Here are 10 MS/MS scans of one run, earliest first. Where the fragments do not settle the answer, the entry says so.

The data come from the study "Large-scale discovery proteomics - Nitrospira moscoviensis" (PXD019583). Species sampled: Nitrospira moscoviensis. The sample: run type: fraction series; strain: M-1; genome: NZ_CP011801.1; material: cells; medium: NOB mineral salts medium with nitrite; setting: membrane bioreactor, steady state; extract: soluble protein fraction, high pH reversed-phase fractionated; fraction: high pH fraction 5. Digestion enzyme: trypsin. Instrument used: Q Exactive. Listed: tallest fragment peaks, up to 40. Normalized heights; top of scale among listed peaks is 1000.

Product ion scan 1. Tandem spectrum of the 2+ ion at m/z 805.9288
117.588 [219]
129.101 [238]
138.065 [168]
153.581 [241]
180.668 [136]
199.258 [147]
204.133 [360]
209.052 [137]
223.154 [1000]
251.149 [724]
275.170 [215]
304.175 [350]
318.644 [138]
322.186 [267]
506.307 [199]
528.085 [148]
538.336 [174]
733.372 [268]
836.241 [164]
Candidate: HIALANKEPMVMAGK via the M+1 peak, 90%
Mods: none; Chemical formula: C70H120N20O19S2; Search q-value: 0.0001
Fragment assignments:
223.15	a2
251.15	b2
204.13	y2
304.18	b3-H2O
733.37	y7
322.19	b3
129.10	y1-H2O
275.17	y3
506.31	b5

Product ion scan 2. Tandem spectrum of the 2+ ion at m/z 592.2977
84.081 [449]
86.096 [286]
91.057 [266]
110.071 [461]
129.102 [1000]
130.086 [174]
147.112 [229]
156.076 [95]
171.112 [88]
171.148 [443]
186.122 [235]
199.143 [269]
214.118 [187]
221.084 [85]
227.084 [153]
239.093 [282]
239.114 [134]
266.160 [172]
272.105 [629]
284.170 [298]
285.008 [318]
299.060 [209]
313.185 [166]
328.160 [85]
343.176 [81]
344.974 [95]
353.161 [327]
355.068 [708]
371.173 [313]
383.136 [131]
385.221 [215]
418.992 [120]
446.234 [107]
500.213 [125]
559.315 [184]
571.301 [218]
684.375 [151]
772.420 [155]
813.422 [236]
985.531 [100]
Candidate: C(+39.99)KVEIWTHK, 75%
Fragment assignments:
129.10	y1-H2O
272.11	b2
110.07	Imm-H
84.08	Imm-K-NH3
353.16	b3-H2O
371.17	b3
284.17	y2
86.10	Imm-L/I
813.42	y6
147.11	y1
571.30	y4
385.22	y3
130.09	y1-NH3
266.16	y2-H2O
684.38	y5
500.21	b4
343.18	a3

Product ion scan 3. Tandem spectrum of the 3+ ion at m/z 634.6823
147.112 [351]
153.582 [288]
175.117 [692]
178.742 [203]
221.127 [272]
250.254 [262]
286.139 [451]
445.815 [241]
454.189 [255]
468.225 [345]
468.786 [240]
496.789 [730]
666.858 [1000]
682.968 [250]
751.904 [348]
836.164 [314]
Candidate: ADVLAVPQDGHPITVGRR via the M+1 peak, 90%
Mods: none; Chemical formula: C82H137N27O25; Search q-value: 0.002
Fragment assignments:
666.86	y12 2+
496.79	y9 2+
175.12	y1
286.14	b3
751.90	y14 2+

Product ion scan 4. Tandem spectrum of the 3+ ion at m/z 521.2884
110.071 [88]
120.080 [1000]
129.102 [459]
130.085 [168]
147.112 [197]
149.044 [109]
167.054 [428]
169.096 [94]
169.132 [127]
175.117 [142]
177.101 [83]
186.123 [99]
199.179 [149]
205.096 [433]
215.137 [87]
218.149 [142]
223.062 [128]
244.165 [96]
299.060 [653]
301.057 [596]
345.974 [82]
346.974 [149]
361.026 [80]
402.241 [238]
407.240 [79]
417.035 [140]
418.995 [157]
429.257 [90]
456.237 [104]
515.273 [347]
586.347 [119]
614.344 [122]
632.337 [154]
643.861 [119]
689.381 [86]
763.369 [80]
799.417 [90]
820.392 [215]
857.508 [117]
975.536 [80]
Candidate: FGAPTITK(+57.02)DGVTVAK, 40%
Fragment assignments:
120.08	Imm-F
129.10	y1-H2O
205.10	b2
147.11	y1
130.09	y1-NH3
218.15	y2
643.86	y12 2+
689.38	y7
177.10	a2
975.54	y9

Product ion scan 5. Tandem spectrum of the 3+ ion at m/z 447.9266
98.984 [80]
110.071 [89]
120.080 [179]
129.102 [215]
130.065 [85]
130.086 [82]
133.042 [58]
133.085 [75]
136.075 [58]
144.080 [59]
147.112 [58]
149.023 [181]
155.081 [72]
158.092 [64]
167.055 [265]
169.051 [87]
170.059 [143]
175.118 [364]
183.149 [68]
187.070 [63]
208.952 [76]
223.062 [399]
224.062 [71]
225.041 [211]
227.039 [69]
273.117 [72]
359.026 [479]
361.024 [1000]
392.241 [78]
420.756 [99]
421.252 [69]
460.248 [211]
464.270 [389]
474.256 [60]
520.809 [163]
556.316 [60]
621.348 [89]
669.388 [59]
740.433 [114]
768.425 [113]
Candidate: VGLRDGGLIGIDR via the M+1 peak, 70%
Fragment assignments:
175.12	y1
129.10	a2
460.25	y4
768.43	b8
621.35	y12 2+
273.12	y2-NH3
158.09	y1-NH3
556.32	y5-NH3
669.39	y6-NH3

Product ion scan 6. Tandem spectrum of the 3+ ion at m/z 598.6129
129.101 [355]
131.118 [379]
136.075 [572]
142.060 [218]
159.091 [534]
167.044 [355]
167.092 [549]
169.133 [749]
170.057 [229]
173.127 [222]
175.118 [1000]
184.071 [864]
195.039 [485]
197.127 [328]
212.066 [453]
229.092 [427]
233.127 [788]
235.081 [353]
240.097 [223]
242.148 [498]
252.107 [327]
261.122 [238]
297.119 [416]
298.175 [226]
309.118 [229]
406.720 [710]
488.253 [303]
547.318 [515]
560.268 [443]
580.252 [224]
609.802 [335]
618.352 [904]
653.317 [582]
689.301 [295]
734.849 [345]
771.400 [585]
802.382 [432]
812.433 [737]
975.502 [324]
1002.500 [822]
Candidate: NNPYSGWYH(+57.02)AATTVR, 90%
Mods: carbamidomethylation on H9; Chemical formula: C80H112N24O24; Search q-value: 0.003
Fragment assignments:
175.12	y1
618.35	y6
233.13	int. PY-CO
812.43	y7
406.72	y7 2+
653.32	y11 2+
136.08	Imm-Y
159.09	Imm-W
547.32	y5
212.07	b2-NH3
229.09	b2
734.85	y12 2+
609.80	y10 2+
975.50	y8
488.25	y8 2+
261.12	int. PY
309.12	b3-NH3

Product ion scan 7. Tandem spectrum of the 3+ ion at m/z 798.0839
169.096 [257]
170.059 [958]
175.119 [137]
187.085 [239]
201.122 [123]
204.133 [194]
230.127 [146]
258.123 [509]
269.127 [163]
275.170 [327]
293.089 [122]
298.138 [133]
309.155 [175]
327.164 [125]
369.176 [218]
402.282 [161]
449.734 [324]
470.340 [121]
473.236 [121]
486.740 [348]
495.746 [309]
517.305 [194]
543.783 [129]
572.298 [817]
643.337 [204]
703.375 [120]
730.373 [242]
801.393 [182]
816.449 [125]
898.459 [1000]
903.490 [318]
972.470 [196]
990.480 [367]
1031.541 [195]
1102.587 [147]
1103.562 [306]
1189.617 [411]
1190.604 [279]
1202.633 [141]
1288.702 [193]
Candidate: RTESTLSNTLVSAQSLADDVKR via the M+1 peak, 99%
Mods: none; Chemical formula: C98H171N31O38; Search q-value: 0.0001
Fragment assignments:
1189.62	y11
990.48	b9
486.74	b9-H2O 2+
903.49	y8
495.75	b9 2+
1103.56	b10
972.47	b9-H2O
1031.54	y9
517.31	y4
1288.70	y12
402.28	y3
1102.59	y10
1202.63	b11
175.12	y1
543.78	b10-NH3 2+
816.45	y7
703.38	y6

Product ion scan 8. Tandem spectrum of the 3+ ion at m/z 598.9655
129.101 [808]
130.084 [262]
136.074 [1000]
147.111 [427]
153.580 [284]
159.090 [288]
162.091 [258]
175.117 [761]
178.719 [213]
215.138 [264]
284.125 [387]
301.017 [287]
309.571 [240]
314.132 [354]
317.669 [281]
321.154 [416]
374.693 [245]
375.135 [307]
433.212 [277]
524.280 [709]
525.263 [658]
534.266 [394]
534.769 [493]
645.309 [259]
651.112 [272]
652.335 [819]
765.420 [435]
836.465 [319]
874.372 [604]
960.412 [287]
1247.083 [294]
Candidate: QNTGPFPTDAIQSVYR via the M+1 peak, 90%
Mods: none; Chemical formula: C79H120N22O26; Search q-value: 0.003
Fragment assignments:
136.07	Imm-Y
652.34	y5
175.12	y1
524.28	y4
765.42	y6
321.15	y2-NH3
314.13	int. PTD
836.47	y7
317.67	y5-H2O 2+
645.31	b6
374.69	y6-NH3 2+

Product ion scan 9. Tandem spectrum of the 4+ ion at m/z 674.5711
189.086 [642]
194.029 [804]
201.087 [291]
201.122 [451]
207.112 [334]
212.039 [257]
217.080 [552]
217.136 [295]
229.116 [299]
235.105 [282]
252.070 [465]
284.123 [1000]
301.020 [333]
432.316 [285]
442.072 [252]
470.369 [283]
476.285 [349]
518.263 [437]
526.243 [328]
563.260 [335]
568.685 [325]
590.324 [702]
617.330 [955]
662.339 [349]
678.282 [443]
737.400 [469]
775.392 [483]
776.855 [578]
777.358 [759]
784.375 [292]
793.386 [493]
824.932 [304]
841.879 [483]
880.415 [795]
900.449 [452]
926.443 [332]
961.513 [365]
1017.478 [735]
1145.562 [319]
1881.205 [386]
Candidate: M(+15.99)KELVPADLEAYAETHSMSESAIR via the M+1 peak, 90%
Mods: oxidation on M1; Chemical formula: C114H184N30O41S2; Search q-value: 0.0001
Fragment assignments:
284.12	int. PAD
617.33	b5
880.42	y8
777.36	y14 2+ isotope
1017.48	y9
776.86	y14 2+
793.39	y7
900.45	b8
518.26	b4
662.34	y6
1145.56	y21 2+

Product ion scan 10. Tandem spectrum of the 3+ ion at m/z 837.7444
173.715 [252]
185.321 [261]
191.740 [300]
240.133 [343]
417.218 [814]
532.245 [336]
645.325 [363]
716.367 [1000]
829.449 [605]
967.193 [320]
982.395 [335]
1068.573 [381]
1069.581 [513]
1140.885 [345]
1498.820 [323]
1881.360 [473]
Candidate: FLGDGGPADQAGLNEPAALALDGQGR via the M+1 peak, 60%
Fragment assignments:
716.37	y7
417.22	y4
829.45	y8
1069.58	y11 isotope
1068.57	y11
645.33	y6
240.13	int. PAA
532.25	y5